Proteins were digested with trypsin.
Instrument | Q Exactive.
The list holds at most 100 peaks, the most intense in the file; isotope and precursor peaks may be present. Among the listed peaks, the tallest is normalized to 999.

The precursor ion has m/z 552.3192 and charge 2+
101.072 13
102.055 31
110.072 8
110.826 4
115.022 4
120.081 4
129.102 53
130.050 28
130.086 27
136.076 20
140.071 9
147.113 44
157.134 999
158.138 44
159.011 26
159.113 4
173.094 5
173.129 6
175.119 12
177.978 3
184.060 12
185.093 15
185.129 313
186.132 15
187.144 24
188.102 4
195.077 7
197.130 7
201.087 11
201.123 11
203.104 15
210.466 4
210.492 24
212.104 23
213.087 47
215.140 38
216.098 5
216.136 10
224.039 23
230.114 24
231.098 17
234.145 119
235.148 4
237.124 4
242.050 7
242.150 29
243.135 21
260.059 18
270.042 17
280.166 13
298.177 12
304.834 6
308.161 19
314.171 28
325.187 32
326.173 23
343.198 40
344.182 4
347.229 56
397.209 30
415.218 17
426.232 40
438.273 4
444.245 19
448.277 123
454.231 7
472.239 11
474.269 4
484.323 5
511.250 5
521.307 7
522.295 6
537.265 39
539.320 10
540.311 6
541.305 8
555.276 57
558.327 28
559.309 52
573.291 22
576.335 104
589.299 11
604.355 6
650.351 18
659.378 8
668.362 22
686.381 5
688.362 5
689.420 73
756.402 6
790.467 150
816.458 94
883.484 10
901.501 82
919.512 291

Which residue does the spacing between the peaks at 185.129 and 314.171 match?
The distance between the peaks is 129.042, which fits the residue mass of glutamate (E), 129.043.

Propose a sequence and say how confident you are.
- AIETIQTISK: 99%

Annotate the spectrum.
imm. Q at 101.07, imm. E at 102.06, y1-H2O at 129.10, y1-NH3 at 130.09, y1 at 147.11, a2 at 157.13, a2+i at 158.14, IS-CO internal at 173.13, b2 at 185.13, b2+i at 186.13, TI-CO internal at 187.14, TI-H2O internal at 197.13, IS internal at 201.12, ET-CO internal at 203.10, QT-H2O internal at 212.10, ET-H2O internal at 213.09, TI internal at 215.14, y2-H2O at 216.14, QT internal at 230.11, ET internal at 231.10, y2 at 234.15, y2+i at 235.15, IQ internal at 242.15, IE internal at 243.14, b3 at 314.17, TIQ-H2O internal at 325.19, IET-H2O internal at 326.17, TIQ internal at 343.20, IET internal at 344.18, y3 at 347.23, b4-H2O at 397.21, b4 at 415.22, TIQT internal at 444.25, y4 at 448.28, ETIQ internal at 472.24, y5-H2O at 558.33, y5-NH3 at 559.31, y5 at 576.34, y6 at 689.42, y7 at 790.47, y8-H2O at 901.50, y8 at 919.51

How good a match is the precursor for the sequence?
The calculated value is m/z 552.3190, and the resulting error is +0.4 ppm.